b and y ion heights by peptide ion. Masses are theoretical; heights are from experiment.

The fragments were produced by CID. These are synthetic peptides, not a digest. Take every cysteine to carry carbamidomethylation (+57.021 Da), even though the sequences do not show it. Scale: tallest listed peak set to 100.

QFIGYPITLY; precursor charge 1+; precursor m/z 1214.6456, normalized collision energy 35
389.218 Th, 1 (b3+)
396.213 Th, 2 (y3+)
606.350 Th, 100 (y5+)
609.303 Th, 12 (b5+)
706.356 Th, 3 (b6+)
769.413 Th, 8 (y6+)
819.440 Th, 17 (b7+)
826.435 Th, 10 (y7+)
920.488 Th, 22 (b8+)
939.519 Th, 12 (y8+)
1033.572 Th, 74 (b9+)
1086.587 Th, 2 (y9+)

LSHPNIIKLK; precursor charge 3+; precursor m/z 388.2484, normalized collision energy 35
130.602 Th, 1 (y2++)
147.113 Th, 3 (y1+)
201.123 Th, 4 (b2+)
260.197 Th, 30 (y2+)
275.143 Th, 6 (b5++)
331.685 Th, 6 (b6++)
338.182 Th, 7 (b3+)
364.755 Th, 1 (y6++)
413.281 Th, 18 (y7++)
435.235 Th, 3 (b4+)
452.274 Th, 12 (b8++)
481.811 Th, 13 (y8++)
508.816 Th, 6 (b9++)
525.327 Th, 100 (y9++)
549.278 Th, 4 (b5+)
662.362 Th, 3 (b6+)
825.556 Th, 7 (y7+)

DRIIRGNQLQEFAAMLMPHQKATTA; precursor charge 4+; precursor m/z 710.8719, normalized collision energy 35
327.706 Th, 1 (b5++)
356.217 Th, 2 (b6++)
363.187 Th, 1 (y4+)
378.704 Th, 7 (y7++)
398.895 Th, 1 (b10+++)
413.238 Th, 2 (b7++)
427.230 Th, 15 (y8++)
441.909 Th, 2 (b11+++)
457.569 Th, 2 (y13+++)
477.267 Th, 2 (b8++)
491.282 Th, 8 (y5+)
492.750 Th, 4 (y9++)
498.303 Th, 1 (b4+)
506.592 Th, 1 (y14+++)
514.611 Th, 7 (b13+++)
533.809 Th, 2 (b9++)
538.290 Th, 4 (b14+++)
549.292 Th, 3 (y10++)
581.970 Th, 5 (b15+++)
592.292 Th, 2 (y16+++)
597.839 Th, 5 (b10++)
614.812 Th, 3 (y11++)
619.341 Th, 11 (y6+)
629.987 Th, 4 (y17+++)
654.405 Th, 7 (b5+)
662.360 Th, 21 (b11++)
663.345 Th, 14 (b17+++)
672.673 Th, 12 (y18+++)
695.696 Th, 15 (b18+++)
729.694 Th, 2 (y20+++)
735.894 Th, 8 (b12++)
741.382 Th, 4 (b19+++)
756.400 Th, 8 (y7+)
759.384 Th, 2 (y14++)
771.413 Th, 26 (b13++)
781.728 Th, 4 (y21+++)
784.068 Th, 12 (b20+++)
806.931 Th, 88 (b14++)
819.423 Th, 2 (y22+++)
823.905 Th, 5 (y15++)
825.469 Th, 3 (b7+)
826.767 Th, 8 (b21+++)
850.446 Th, 16 (b22+++)
853.453 Th, 43 (y8+)
857.117 Th, 5 (y23+++)
872.452 Th, 100 (b15++)
884.128 Th, 26 (b23+++)
887.934 Th, 3 (y16++)
917.811 Th, 8 (b24+++)
928.994 Th, 76 (b16++)
944.476 Th, 4 (y17++)
953.528 Th, 2 (b8+)
984.493 Th, 7 (y9+)
994.514 Th, 56 (b17++)
1008.506 Th, 5 (y18++)
1097.577 Th, 2 (y10+)
1111.570 Th, 2 (b19++)
1175.599 Th, 1 (b20++)